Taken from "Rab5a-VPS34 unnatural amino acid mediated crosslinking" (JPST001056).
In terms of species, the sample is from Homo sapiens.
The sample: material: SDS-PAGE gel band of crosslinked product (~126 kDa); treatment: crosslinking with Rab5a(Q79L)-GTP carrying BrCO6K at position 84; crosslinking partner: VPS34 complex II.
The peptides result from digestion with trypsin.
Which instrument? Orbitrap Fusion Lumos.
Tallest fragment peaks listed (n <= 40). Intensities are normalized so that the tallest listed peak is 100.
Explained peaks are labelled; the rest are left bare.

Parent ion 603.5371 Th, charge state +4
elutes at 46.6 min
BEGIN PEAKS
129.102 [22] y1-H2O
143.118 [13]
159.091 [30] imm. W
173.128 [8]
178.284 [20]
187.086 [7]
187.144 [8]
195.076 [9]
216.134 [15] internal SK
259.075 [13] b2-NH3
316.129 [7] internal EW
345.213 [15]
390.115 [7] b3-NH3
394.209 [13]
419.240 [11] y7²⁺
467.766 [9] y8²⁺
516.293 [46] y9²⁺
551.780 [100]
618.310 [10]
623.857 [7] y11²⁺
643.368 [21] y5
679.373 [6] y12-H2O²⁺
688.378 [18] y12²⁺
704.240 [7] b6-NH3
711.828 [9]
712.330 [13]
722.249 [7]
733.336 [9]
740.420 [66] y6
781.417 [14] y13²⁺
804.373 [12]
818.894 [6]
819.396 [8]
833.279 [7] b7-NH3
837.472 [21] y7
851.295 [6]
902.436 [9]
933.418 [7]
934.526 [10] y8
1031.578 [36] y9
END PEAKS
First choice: QM[Oxidation]MENAEWESKPPPPGWRPK (85%); QMM[Oxidation]ENAEWESKPPPPGWRPK (5%)
The fragments leave the site open.
Mods: oxidation on M2
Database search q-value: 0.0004
Organism: Homo sapiens
Observed mass: 2410.119 Da
Order taken from the database: Q1-E7, S10-K11, G16-K20